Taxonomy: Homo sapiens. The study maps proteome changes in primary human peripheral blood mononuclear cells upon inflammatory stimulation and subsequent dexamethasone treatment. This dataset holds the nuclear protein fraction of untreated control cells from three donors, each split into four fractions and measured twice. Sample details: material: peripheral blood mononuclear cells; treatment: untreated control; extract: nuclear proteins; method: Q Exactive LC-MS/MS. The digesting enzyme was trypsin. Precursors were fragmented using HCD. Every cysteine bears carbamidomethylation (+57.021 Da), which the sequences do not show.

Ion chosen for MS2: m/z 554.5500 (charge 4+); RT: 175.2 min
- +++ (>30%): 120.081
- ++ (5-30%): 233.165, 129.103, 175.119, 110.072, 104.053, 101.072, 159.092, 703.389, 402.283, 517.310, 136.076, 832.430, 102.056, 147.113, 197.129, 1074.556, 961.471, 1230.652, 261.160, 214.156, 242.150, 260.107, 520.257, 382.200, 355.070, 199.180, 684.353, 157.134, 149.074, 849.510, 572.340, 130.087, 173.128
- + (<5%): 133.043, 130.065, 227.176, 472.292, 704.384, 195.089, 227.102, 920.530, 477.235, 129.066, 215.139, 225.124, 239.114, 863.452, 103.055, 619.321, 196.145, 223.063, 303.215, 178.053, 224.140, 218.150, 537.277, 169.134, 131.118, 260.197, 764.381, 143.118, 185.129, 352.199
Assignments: y1 +R = 175.119, y2 +K = 303.215, y3 +V = 402.283, y4 +D = 517.310, y5 +W = 703.389, y5²⁺ = 352.199, y6 +E = 832.430, y7 +E = 961.471, y8 +L = 1074.556, y10 +GV = 1230.652, y11²⁺ +H = 684.353, b2 +FL = 261.160, a2 = 233.165, HG internal = 195.089, LL-CO internal = 199.180, LQ-CO internal = 214.156, LL internal = 227.176, TH internal = 239.114, LQ internal = 242.150, Q immonium = 101.072, E immonium = 102.056, M immonium = 104.053, H immonium = 110.072, F immonium = 120.081, W immonium = 159.092
Top candidate: FLQLLMTHGVLEEWDVKR with an M+1 precursor, probability 90%
Modified residues: none; Calculated monoisotopic mass: 2213.1667 Da; Matched intensity: 62%; Protein match: Non-structural maintenance of chromosomes element 1 homolog (NSMCE1, Q8WV22); Residues the ladder does not order: F1-L2, Q3-T7, G9-V10